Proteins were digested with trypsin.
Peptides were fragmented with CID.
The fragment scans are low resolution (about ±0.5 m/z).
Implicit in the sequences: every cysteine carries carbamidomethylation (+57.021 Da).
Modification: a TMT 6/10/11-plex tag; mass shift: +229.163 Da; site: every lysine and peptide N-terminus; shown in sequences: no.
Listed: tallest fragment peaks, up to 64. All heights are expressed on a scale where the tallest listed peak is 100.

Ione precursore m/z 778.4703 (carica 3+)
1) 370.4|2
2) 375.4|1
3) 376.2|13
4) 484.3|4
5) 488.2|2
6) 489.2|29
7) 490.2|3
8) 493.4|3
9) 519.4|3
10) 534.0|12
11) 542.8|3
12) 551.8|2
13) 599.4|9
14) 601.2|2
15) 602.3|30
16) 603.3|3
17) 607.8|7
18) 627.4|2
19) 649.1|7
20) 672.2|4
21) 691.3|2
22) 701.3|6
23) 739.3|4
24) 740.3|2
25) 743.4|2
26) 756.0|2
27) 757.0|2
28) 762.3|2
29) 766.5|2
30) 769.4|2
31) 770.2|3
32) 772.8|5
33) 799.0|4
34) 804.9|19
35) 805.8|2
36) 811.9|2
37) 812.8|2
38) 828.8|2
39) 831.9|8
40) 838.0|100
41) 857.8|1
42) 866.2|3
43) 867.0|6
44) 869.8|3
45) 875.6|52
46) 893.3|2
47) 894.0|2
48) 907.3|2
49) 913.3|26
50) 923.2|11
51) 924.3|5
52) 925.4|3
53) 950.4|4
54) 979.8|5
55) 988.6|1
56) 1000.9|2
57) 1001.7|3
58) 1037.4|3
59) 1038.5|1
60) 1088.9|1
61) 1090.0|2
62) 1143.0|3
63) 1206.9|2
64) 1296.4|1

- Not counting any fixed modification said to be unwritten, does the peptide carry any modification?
  No.

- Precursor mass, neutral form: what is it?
  Neutral mass: 2332.389 Da; formula: (m/z − 1.00728) × 3.

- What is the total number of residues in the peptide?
  The peptide has 17 residues.

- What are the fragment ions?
  376.2 = y1 | 489.2 = y2 | 602.3 = y3 | 739.3 = y4 | 1037.4 = y7 | 519.4 = y7^2 | 672.2 = b4 | 542.8 = b8^2 | 599.4 = b9^2 | 923.2 = b15^2 | 534.0 = b8-H2O^2 | 490.2 = y2+i | 603.3 = y3+i | 740.3 = y4+i | 1038.5 = y7+i

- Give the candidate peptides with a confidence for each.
  QVTNPESVLVIGQHILK
Confidence: firm

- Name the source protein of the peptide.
  Tyrosine--tRNA ligase, mitochondrial (Yars2, Q8BYL4), residues 435 to 451.

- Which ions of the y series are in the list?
  y1, y2, y3, y4 and y7.